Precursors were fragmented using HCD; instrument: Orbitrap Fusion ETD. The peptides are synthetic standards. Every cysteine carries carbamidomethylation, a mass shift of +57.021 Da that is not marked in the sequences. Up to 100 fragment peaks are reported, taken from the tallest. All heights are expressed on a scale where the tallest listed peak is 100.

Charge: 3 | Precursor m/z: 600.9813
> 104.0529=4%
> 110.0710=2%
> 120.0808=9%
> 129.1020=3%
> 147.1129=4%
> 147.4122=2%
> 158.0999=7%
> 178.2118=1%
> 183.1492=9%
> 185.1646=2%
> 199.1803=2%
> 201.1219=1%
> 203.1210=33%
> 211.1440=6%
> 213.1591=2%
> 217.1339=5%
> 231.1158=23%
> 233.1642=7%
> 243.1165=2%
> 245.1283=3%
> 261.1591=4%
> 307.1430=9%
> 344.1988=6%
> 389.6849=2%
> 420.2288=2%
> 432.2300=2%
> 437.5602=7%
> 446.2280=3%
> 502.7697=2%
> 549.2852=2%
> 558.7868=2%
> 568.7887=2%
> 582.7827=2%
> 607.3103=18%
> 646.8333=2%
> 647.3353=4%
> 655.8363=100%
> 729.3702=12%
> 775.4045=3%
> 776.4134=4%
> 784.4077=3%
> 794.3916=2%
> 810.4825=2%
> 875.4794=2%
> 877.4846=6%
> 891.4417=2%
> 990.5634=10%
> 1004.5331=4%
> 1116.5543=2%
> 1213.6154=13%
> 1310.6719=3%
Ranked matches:
  MVIFPPGFQHNLLCK | 99%
Modifications: only the fixed ones; Elemental formula: C84H129N21O19S2; Share of listed intensity explained: 75%; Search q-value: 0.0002; Order not shown by the fragments: M1-V2, G7-Q9, H10-L12
Peaks accounted for: 147.11 -> y1; 307.14 -> y2; 420.23 -> y3; 784.41 -> y6; 1116.55 -> y9; 558.79 -> y9(2+); 1213.62 -> y10; 607.31 -> y10(2+); 1310.67 -> y11; 655.84 -> y11(2+); 729.37 -> y12(2+); 231.12 -> b2; 344.20 -> b3; 129.10 -> y1-18; 568.79 -> b10-18(2+); 203.12 -> a2; 185.16 -> internal-VI-28; 213.16 -> internal-VI; 217.13 -> internal-FP-28; 233.16 -> internal-IF-28; 245.13 -> internal-FP; 261.16 -> internal-IF; 104.05 -> imm(M); 110.07 -> imm(H); 120.08 -> imm(F)